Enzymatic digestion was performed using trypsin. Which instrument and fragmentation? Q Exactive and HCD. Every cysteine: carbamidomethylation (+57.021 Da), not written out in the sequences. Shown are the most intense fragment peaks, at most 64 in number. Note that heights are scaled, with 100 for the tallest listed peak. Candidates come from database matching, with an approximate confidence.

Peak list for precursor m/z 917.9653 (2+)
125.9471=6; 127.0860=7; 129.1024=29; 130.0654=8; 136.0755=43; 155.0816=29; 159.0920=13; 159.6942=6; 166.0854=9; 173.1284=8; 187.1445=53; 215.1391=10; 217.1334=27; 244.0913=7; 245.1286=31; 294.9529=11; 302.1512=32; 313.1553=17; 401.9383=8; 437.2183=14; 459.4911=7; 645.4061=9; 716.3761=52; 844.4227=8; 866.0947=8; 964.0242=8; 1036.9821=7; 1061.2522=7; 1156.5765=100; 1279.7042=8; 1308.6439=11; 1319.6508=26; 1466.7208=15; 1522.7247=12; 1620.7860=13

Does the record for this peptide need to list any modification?
No.

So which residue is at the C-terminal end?
Phenylalanine, F.

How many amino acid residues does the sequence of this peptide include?
Length: 15 residues.

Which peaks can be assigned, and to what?
166.09 [y1 +F], 313.16 [y2 +F], 1156.58 [y9], 1319.65 [y10 +Y], 1466.72 [y11 +F], 1620.79 [y13 +GP], 215.14 [b2 +TL], 1279.70 [b11], 187.14 [a2], 127.09 [internal-GP-CO], 155.08 [internal-GP], 217.13 [internal-PF-CO], 244.09 [internal-DQ], 245.13 [internal-PF], 302.15 [internal-GPF], 716.38 [internal-PSRLFD], 136.08 [Imm-Y]

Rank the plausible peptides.
TLGPFYPSRLFDQFF (prob. 0.99)

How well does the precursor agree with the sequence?
Using the theoretical m/z of 917.9618, one obtains an error of +3.8 ppm.